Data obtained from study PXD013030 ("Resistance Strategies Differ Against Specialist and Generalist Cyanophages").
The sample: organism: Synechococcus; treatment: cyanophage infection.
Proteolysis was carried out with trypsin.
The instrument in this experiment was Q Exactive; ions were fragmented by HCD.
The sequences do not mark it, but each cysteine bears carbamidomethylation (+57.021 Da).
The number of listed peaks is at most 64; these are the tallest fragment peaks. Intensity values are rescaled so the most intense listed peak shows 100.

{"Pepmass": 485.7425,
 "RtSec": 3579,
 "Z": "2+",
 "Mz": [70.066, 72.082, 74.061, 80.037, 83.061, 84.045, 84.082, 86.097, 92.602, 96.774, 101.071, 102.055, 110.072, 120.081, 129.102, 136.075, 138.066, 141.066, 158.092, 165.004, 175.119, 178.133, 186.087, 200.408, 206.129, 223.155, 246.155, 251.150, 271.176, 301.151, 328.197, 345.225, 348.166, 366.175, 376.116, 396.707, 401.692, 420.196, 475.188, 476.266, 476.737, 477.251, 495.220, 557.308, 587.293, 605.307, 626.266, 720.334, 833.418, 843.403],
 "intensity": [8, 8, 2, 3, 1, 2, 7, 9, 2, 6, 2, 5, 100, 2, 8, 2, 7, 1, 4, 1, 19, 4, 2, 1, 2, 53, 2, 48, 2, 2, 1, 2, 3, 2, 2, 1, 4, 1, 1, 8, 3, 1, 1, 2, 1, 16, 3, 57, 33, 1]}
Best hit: HLDEMVAR, near certain, 99%
Modifications: none
Precursor error: +0.3 ppm
Intensity explained: 84%
Bonds covered: 7 of 7
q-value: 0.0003
Order not shown by the fragments: none
Fragment ions: y(1)+ = 175.119 | y(2)+ = 246.155 | y(3)+ = 345.225 | y(4)+ = 476.266 | y(5)+ = 605.307 | y(6)+ = 720.334 | y(7)+ = 833.418 | b(2)+ = 251.150 | b(3)+ = 366.175 | b(4)+ = 495.220 | b(5)+ = 626.266 | y(1)-NH3+ = 158.092 | y(3)-NH3+ = 328.197 | y(5)-H2O+ = 587.293 | b(3)-H2O+ = 348.166 | a(2)+ = 223.155 | prec-H2O++ = 476.737 | internal DEM = 376.116 | internal DEMV = 475.188 | imm(V) = 72.082 | imm(E-H2O) = 84.045 | imm(L/I) = 86.097 | imm(E) = 102.055 | imm(H) = 110.072